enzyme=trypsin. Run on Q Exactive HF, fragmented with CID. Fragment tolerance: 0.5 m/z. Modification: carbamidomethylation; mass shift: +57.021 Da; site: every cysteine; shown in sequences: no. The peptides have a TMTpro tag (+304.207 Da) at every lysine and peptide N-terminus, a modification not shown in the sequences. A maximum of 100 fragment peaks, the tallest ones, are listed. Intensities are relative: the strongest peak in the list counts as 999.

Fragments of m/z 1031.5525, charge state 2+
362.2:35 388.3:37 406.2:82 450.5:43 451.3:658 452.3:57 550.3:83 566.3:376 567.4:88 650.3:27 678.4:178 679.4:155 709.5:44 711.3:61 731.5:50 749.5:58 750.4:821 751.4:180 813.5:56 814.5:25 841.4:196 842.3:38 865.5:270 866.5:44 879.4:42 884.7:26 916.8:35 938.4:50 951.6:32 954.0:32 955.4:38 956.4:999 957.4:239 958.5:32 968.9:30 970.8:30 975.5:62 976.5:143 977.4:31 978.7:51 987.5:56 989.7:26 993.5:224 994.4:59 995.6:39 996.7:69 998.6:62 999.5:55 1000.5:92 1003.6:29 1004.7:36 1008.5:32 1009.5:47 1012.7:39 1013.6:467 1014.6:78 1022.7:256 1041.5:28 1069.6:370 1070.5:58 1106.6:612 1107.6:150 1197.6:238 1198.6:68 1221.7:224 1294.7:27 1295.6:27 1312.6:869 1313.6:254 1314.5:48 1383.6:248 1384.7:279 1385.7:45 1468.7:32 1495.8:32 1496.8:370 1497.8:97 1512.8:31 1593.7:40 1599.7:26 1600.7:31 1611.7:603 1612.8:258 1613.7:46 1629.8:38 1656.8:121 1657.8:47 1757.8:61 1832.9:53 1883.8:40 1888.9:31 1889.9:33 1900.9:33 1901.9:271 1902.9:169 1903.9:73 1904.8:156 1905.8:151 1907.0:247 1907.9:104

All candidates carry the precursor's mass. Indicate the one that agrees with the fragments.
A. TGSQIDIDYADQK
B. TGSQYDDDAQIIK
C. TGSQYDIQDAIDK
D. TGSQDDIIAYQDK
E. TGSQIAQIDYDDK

TGSQYDIQDAIDK, choice C. Match counts for b and y ions: 9 for A, 14 for B, 23 for C, 12 for D and 11 for E.

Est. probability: 99%
Annotated peaks: b1 = 406.2 | y1 = 451.3 | y1 M+1 = 452.3 | b3 = 550.3 | y2 = 566.3 | y2 M+1 = 567.4 | a4 = 650.3 | b4 = 678.4 | y3 = 679.4 | y4 = 750.4 | y4 M+1 = 751.4 | a5 = 813.5 | b5 = 841.4 | b5 M+1 = 842.3 | y5 = 865.5 | y5 M+1 = 866.5 | b6-H2O = 938.4 | b6 = 956.4 | b6 M+1 = 957.4 | y6-H2O = 975.5 | y6-NH3 = 976.5 | y6-NH3 M+1 = 977.4 | y6 = 993.5 | y6 M+1 = 994.4 | precursor-H2O 2+ = 1022.7 | a7 = 1041.5 | b7 = 1069.6 | b7 M+1 = 1070.5 | y7 = 1106.6 | y7 M+1 = 1107.6 | b8 = 1197.6 | b8 M+1 = 1198.6 | y8 = 1221.7 | b9-H2O = 1294.7 | b9-NH3 = 1295.6 | b9 = 1312.6 | b9 M+1 = 1313.6 | b10 = 1383.6 | y9 = 1384.7 | y9 M+1 = 1385.7 | a11 = 1468.7 | y10-NH3 = 1495.8 | b11 = 1496.8 | b11 M+1 = 1497.8 | y10 = 1512.8 | b12-H2O = 1593.7 | y11 = 1599.7 | y11 M+1 = 1600.7 | b12 = 1611.7 | b12 M+1 = 1612.8 | y12 = 1656.8 | y12 M+1 = 1657.8